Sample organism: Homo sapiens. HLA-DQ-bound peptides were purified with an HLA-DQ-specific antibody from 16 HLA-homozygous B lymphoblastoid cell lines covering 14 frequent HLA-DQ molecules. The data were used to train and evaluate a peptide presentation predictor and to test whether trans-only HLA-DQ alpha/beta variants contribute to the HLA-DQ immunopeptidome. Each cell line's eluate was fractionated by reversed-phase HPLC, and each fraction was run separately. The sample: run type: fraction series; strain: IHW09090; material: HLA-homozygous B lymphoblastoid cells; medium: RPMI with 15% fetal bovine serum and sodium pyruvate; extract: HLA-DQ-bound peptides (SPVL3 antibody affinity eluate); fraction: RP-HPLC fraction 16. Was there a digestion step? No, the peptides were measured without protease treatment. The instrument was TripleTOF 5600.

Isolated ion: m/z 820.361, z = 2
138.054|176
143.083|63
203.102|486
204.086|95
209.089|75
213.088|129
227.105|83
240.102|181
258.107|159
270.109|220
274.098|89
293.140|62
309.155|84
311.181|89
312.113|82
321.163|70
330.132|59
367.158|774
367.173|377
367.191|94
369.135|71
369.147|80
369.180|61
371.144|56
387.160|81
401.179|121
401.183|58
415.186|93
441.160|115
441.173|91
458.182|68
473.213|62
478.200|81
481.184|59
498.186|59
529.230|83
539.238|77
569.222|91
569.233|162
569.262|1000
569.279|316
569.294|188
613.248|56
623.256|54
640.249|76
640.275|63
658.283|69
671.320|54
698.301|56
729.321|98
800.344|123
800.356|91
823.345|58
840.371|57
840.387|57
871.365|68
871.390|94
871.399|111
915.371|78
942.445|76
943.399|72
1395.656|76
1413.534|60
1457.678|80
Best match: EQEEAAAAAAEPGPDPS (confidence 90%)
Modified residues: none | Formula: C67H102N18O30 | Intensity explained: 35% | Protein: Actin-related protein 2/3 complex subunit 5-like protein (ARPC5L, Q9BPX5) | Location: 26-42 | Measured neutral mass: 1638.707 Da
Fragment matches:
ion	m/z
y2	203.10
b2-H2O	240.10
b2	258.11
internal GPD	270.11
internal EEA	330.13
b3-H2O	369.14
internal AAEP	369.18
y4	415.19
b4-H2O	498.19
b5-H2O	569.22
y6	569.26
b6-H2O	640.25
y7	698.30
b8	800.34
y9	840.37
b9	871.39